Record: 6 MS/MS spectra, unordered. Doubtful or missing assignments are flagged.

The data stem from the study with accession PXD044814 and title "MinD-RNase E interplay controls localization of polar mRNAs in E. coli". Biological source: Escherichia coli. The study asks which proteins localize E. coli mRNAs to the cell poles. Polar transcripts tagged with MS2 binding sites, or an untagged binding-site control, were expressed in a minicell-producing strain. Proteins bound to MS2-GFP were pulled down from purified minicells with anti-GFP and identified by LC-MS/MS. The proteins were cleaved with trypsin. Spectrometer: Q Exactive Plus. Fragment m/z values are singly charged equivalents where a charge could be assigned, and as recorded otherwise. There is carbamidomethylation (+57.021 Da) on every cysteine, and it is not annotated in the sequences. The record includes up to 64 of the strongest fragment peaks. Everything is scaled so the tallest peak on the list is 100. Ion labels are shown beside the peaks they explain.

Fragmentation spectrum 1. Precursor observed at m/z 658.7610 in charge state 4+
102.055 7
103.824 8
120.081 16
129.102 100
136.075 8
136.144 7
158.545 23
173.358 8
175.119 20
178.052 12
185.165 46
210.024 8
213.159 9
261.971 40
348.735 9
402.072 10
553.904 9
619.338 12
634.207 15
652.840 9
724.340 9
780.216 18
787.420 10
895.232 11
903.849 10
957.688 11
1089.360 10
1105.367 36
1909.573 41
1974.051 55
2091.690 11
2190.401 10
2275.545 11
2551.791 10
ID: unknown

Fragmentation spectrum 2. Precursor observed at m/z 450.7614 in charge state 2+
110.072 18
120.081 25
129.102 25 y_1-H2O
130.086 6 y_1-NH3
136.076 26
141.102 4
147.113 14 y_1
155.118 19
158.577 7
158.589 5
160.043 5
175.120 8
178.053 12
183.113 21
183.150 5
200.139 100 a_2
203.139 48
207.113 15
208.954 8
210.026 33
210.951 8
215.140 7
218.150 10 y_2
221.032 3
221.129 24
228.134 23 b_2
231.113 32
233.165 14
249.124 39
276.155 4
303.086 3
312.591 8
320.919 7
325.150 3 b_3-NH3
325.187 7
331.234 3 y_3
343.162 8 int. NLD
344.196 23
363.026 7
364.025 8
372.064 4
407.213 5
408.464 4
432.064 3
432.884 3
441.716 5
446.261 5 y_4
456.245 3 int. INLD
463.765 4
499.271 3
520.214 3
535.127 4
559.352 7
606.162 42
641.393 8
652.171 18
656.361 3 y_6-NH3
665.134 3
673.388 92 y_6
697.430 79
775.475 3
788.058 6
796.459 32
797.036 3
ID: NINLDIAK (confidence 95%)
Bond coverage: 5 of 7; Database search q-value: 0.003; Protein: Phosphate import ATP-binding protein PstB (pstB, P0AAH2); Residues: 28-35

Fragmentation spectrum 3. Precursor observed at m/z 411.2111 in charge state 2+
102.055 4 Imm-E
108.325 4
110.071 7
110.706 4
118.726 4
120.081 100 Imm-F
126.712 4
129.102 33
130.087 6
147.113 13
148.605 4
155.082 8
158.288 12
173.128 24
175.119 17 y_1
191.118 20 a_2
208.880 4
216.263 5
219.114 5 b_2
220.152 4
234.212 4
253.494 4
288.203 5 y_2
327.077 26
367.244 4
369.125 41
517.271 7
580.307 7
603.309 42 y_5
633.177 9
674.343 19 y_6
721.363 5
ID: FAGEEIR (confidence 55%)

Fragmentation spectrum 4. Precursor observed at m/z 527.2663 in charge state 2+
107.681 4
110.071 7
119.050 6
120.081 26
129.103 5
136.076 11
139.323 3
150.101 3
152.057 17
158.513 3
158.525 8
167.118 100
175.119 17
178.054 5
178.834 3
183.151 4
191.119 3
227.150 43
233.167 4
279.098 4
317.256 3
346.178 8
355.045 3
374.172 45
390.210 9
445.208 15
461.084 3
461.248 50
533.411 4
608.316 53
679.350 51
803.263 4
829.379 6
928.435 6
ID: no reliable match

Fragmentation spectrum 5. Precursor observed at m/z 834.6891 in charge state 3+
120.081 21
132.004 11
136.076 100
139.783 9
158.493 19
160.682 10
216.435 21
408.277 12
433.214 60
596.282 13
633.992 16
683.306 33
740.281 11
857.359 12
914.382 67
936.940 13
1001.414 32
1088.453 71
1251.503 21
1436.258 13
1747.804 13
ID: unknown

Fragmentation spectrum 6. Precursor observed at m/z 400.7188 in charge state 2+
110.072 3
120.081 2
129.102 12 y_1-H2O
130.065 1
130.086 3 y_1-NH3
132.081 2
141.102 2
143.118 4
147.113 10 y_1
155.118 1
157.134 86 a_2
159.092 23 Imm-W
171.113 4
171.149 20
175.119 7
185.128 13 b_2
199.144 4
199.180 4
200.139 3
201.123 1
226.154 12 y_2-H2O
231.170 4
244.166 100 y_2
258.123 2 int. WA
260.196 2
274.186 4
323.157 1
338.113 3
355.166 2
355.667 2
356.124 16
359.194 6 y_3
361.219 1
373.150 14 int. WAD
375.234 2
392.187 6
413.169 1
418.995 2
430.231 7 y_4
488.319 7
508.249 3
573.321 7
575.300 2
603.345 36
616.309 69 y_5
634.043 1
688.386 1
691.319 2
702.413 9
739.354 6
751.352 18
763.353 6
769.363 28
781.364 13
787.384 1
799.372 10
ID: AIWADPK (confidence 85%)
Bond coverage: 5 of 6; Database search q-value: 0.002; Protein: Peptidoglycan D,D-transpeptidase FtsI (ftsI, P0AD69); Residues: 90-96